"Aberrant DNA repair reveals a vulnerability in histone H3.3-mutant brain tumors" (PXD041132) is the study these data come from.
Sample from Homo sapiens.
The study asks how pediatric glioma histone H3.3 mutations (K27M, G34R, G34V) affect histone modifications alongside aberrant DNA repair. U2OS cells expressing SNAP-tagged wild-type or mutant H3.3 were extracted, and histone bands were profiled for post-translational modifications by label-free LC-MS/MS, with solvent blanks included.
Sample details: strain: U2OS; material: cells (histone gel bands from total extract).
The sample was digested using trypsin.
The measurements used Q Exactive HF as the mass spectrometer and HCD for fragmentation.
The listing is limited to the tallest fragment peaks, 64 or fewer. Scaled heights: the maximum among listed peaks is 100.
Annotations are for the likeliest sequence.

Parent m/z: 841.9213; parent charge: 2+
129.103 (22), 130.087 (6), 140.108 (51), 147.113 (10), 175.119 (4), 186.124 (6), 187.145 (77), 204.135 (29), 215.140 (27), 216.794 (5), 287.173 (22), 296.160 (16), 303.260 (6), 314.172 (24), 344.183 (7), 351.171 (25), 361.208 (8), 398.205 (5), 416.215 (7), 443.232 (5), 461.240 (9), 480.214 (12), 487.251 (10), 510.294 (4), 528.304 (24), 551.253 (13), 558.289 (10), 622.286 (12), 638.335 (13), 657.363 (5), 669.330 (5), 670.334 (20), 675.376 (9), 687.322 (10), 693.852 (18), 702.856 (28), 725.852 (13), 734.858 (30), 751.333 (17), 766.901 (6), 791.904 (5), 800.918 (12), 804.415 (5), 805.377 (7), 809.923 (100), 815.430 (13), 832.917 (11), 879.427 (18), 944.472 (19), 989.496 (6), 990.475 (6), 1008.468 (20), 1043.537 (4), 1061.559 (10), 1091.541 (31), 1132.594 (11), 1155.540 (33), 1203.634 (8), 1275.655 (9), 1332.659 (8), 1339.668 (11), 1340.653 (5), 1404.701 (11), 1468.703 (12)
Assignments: 147.11 is y1 +K; 204.14 is y2 +G; 351.17 is y3 +M(ox); 480.21 is y4 +E; 551.25 is y5 +A; 622.29 is y6 +A; 751.33 is y7 +E; 879.43 is y8 +K; 1008.47 is y9 +E; 1155.54 is y10 +F; 1339.67 is y11 +K(prop); 670.33 is y11^2; 1468.70 is y12 +E; 734.86 is y12^2; 215.14 is b2 +TI; 344.18 is b3 +E; 528.30 is b4 +K(prop); 675.38 is b5 +F; 804.42 is b6 +E; 1061.56 is b8 +KE; 1132.59 is b9 +A; 1203.63 is b10 +A; 129.10 is y1-H2O; 130.09 is y1-NH3; 186.12 is y2-H2O; 287.17 is y3-CH4SO; 416.22 is y4-CH4SO; 487.25 is y5-CH4SO; 815.43 is y8-CH4SO; 944.47 is y9-CH4SO; 1091.54 is y10-CH4SO; 1275.66 is y11-CH4SO; 638.34 is y11-CH4SO^2; 1404.70 is y12-CH4SO; 702.86 is y12-CH4SO^2; 725.85 is y12-H2O^2; 510.29 is b4-H2O; 657.36 is b5-H2O; 1043.54 is b8-H2O; 558.29 is b9-NH3^2; 187.15 is a2; 809.92 is precursor-CH4SO^2; 832.92 is precursor-H2O^2; 296.16 is EK(prop)-H2O internal; 314.17 is EK(prop) internal; 443.23 is EK(prop)F-H2O internal; 461.24 is EK(prop)F internal
Match: TIEK(prop)FEKEAAEM(ox)GK (prob. 90%)
Modifications: propionylation on K4 and oxidation on M12; Formula: C73H119N17O26S; Error: +2.8 ppm; Intensity explained: 83%; Backbone bonds with an ion: 12 of 13; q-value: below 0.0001